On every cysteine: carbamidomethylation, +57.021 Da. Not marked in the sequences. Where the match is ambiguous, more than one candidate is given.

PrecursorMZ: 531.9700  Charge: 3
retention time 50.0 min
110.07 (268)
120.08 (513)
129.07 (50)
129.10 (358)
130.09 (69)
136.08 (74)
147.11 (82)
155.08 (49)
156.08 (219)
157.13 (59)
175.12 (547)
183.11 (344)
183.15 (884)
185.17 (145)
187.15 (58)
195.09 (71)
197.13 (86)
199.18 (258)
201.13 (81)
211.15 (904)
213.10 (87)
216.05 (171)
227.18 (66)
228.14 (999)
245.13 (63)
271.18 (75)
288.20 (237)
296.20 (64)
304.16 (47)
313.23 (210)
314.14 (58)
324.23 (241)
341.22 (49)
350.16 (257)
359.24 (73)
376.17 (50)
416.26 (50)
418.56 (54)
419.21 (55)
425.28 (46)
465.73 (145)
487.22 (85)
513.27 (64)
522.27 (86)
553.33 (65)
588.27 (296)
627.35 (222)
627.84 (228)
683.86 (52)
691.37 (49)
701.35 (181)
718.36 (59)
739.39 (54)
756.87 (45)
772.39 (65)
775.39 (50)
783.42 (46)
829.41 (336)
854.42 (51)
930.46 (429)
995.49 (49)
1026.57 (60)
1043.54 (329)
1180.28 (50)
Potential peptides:
1. AGVLPLLTGAITHHGH [99%]
Mods: none | Calculated mass: 1592.8787 Da | Share of listed intensity explained: 44% | Neutral mass: 1592.888 Da
Peak assignments:
110.07  imm(H)
129.07  b2
156.08  y1
195.09  y2-H2O
213.10  y2
228.14  b3
313.23  a4
324.23  internal LPL
341.22  b4
350.16  y3
376.17  internal THH
465.73  y9(2+)
487.22  y4
513.27  y10-H2O(2+)
522.27  y10(2+)
588.27  y5
627.35  y12(2+)
627.84  y12(2+) iso1
701.35  y6
772.39  y7
829.41  y8
930.46  y9
1043.54  y10

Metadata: The sample was prepared from Homo sapiens. Dissociation method: HCD.